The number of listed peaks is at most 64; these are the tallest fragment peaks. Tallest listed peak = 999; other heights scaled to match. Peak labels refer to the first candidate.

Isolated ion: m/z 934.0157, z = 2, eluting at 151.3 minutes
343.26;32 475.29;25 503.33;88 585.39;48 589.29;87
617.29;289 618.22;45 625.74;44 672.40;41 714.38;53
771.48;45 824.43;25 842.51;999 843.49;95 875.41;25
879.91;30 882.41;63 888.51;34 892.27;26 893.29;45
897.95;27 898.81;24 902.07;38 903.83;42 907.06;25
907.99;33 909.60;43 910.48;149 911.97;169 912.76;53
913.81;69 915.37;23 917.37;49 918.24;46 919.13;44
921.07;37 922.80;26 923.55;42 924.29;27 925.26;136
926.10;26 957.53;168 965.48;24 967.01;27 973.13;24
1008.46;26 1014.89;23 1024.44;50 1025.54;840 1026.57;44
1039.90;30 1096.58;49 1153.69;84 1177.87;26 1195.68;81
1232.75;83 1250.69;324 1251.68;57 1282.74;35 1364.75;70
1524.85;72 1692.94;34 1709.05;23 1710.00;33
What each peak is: 842.51 = y8; 1025.54 = b7; 1250.69 = y12; 617.29 = b3; 957.53 = y9; 910.48 = b6; 925.26 = precursor-H2O++; 843.49 = y8 M+1; 503.33 = b2; 589.29 = a3; 1153.69 = y11; 1232.75 = y12-H2O; 1195.68 = b9; 1524.85 = y14; 1364.75 = y13; 1251.68 = y12 M+1; 714.38 = b4; 1096.58 = b8; 585.39 = y5; 771.48 = y7; 618.22 = b3 M+1; 1026.57 = b7 M+1; 672.40 = y6; 1282.74 = b10; 1692.94 = b14; 343.26 = b1; 1008.46 = b7-NH3; 475.29 = a2; 824.43 = y8-H2O
Candidate: [+229.1629]-LC[+57.0215]NPPVN[+0.9840]AVSPTVIR
How sure: 0.99
Runners-up: none in contention
Monoisotopic mass: 1866.0236 Da
Error: -3.6 ppm
Share of listed intensity explained: 75%
Cleavages seen: 10 of 14
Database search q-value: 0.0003
From protein: Peroxisomal bifunctional enzyme (Ehhadh, P07896)
Location: 16-30
Neutral mass: 1866.017 Da

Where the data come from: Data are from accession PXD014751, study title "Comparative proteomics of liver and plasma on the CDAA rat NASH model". The sample originates from Rattus norvegicus. Digestion of the proteins employed trypsin. Instrument: Orbitrap Fusion Lumos; fragmentation: CID. Expect fragment mass errors of up to 0.5 m/z.